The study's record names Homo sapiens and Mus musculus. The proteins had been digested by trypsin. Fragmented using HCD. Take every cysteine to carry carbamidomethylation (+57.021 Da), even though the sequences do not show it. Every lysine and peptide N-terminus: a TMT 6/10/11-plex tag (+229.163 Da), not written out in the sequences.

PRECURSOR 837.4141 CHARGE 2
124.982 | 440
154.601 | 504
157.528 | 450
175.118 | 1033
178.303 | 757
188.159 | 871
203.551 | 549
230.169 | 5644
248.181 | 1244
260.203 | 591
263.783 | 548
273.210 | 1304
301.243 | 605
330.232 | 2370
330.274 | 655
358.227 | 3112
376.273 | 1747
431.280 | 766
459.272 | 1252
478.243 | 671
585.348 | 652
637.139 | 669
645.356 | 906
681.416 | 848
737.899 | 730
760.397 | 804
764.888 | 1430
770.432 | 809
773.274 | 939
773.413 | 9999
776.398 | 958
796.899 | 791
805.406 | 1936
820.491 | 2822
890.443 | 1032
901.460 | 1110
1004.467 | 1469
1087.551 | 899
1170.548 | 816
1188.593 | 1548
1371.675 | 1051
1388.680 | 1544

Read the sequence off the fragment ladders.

The precursor ion (m/z 837.4141, charge 2+) has a neutral mass of 1672.814 Da.

Here is the b series, read from the N-terminus and starting from a proton (1.007):
b1 358.227: +357.220 = Q with the terminal +229.16
b2 459.272: +101.045 = T
b3 645.356: +186.084 = W
b4 776.398: +131.042 = M
b5 890.443: +114.045 = N
b6 1004.467: +114.024 = N
The gap from the last b ion to the whole peptide (MH+, less water) is 651.34, which corresponds to an unassigned stretch

These singly charged ions give only part of the sequence: QTWMNN{651.34}.

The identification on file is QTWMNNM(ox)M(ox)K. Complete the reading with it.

Gap 651.34 -> M(ox)M(ox)K(tmt) (651.329)
The peptide's calculated mass is 1672.814 Da.

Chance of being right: 98%
Annotation:
* 376.273 = y1
* 358.227 = b1
* 459.272 = b2
* 645.356 = b3
* 776.398 = b4
* 890.443 = b5
* 1004.467 = b6
* 330.232 = a1
* 431.280 = a2
* 805.406 = parent-CH4SO^2+
* 230.169 = intact tag